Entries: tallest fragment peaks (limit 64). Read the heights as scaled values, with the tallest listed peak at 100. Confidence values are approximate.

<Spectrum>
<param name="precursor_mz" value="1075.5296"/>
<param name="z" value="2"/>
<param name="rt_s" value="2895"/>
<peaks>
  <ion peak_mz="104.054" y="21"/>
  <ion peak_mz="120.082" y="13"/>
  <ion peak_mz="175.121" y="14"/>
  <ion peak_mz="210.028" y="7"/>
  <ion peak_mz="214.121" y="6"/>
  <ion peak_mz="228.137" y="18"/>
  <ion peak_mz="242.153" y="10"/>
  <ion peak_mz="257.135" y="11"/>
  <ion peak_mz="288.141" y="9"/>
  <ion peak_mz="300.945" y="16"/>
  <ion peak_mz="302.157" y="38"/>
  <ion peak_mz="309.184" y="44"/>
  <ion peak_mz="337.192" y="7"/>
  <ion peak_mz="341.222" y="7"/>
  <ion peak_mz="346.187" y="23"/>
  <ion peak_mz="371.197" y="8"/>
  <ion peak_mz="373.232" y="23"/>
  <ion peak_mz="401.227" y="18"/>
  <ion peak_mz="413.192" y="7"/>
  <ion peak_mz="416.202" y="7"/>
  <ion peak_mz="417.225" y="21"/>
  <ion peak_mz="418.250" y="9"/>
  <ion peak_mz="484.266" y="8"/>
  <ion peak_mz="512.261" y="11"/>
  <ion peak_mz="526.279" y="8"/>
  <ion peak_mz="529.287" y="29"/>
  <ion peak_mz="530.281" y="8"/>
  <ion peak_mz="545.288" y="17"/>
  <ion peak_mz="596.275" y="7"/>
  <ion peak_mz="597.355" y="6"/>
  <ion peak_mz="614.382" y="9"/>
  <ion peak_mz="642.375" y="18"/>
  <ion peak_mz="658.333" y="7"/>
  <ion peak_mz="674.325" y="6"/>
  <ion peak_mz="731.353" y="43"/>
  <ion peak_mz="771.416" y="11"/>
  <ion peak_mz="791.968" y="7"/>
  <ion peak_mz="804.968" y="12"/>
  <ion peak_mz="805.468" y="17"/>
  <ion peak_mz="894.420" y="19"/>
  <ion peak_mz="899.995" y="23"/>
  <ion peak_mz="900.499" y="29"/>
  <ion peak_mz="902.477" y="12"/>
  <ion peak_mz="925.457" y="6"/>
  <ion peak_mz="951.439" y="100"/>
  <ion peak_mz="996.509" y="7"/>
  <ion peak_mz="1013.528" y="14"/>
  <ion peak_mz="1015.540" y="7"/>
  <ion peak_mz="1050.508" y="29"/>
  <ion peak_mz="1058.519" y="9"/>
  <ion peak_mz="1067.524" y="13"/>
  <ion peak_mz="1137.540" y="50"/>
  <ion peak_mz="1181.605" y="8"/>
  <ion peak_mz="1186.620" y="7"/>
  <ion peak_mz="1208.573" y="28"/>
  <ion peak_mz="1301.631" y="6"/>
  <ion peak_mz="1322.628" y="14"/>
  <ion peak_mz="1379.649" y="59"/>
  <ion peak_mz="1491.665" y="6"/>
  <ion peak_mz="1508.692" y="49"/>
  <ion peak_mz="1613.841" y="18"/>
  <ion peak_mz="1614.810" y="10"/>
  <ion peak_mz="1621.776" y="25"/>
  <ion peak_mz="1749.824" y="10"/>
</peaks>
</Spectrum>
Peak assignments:
imm(M) 104.054
y1 175.121
int(VQ) 228.137
int(QL) 242.153
int(GMV) 288.141
b3 302.157
int(VQL) 341.222
y3 346.187
int(QLE) 371.197
a4 373.232
b4 401.227
int(GMVQ) 416.202
y4 417.225
b5-NH3 512.261
b5 529.287
y5 545.288
y12-NH3 2+ 596.275
b6 642.375
y6 674.325
y7 731.353
b7 771.416
y8 894.420
b9-NH3 925.457
y9 951.439
b10 1013.528
y10 1050.508
y11 1137.540
b12-H2O 1181.605
y12 1208.573
y13 1322.628
y14 1379.649
y15-NH3 1491.665
y15 1508.692
y16 1621.776
y17 1749.824
Putative peptide: LGMVQLEGNASVGYGEQAGNR
Conf.: confident
Molecular formula: C89H144N28O32S; Precursor error: +10.4 ppm; Intensity explained: 69%; Backbone bonds with an ion: 17 of 20; Protein: ATP-dependent zinc metalloprotease FtsH (ftsH, A0AB35G1V3); Residues: 546-566; Protein's organism: Leuconostoc gelidum; Neutral mass: 2149.045 Da; Residues the ladder does not order: L1-M3, G19-N20

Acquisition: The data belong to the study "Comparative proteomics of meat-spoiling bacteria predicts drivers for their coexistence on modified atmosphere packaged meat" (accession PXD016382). Recorded for this sample: material: bacterial cells; medium: meat simulation medium; time: exponential growth phase. The protease used was trypsin. The instrument in this experiment was Q Exactive HF-X; ions were fragmented by HCD.